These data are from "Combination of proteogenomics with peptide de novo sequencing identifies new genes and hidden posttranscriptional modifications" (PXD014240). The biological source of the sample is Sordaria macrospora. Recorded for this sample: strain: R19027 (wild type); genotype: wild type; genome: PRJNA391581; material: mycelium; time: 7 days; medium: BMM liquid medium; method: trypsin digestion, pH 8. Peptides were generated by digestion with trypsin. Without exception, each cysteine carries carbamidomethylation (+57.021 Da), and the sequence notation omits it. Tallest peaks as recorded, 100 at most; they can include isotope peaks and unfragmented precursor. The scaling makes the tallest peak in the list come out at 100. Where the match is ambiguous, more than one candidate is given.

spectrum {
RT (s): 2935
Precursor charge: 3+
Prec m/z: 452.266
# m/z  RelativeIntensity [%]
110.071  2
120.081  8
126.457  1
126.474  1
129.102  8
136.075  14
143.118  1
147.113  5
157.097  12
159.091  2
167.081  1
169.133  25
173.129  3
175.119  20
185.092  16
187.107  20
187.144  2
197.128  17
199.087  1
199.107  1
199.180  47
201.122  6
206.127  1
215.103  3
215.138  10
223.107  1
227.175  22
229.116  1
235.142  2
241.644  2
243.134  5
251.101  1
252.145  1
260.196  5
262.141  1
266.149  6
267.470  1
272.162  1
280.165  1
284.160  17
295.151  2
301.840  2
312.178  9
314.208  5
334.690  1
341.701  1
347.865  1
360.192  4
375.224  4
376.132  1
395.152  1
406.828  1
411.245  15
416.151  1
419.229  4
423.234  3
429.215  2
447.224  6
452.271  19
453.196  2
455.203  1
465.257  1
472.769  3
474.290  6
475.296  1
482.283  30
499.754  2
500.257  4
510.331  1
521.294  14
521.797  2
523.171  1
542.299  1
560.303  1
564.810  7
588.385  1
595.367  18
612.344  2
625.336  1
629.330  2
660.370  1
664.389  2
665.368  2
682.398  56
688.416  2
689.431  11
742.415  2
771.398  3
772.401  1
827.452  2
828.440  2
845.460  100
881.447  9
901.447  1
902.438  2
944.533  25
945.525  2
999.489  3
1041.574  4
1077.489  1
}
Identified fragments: 110.071 (immonium H), 136.075 (immonium Y), 157.097 (int(SP-CO)), 167.081 (int(SP-H2O)), 169.133 (int(PV-CO)), 173.129 (int(LS-CO)), 175.119 (y1), 185.092 (int(SP)), 197.128 (int(PV)), 199.180 (a2), 201.122 (int(LS)), 206.127 (y3²⁺), 223.107 (int(YS-CO)), 227.175 (b2), 241.644 (y4²⁺), 251.101 (int(YS)), 266.149 (int(SPV-H2O)), 272.162 (int(SLA)), 284.160 (int(SPV)), 295.151 (y2-NH3), 312.178 (y2), 314.208 (b3), 341.701 (y6²⁺), 347.865 (y9³⁺), 360.192 (int(PVY)), 411.245 (y3), 423.234 (y7²⁺), 447.224 (int(SPVY)), 465.257 (y4-NH3), 472.769 (y8²⁺), 482.283 (y4), 510.331 (b5), 521.294 (y9²⁺), 521.797 (y9²⁺ iso1), 560.303 (int(PVYSL)), 564.810 (y10²⁺), 595.367 (y5), 612.344 (y11-H2O²⁺), 664.389 (y6-H2O), 665.368 (y6-NH3), 682.398 (y6), 742.415 (b7-H2O), 827.452 (y7-H2O), 828.440 (y7-NH3), 845.460 (y7), 944.533 (b9), 1041.574 (y9)
Call: ILSPVYSLAVHR
Probability: 0.99
Other contenders: none in contention
Mods: none
Explained intensity: 75%
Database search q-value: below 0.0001
Observed mass: 1353.776 Da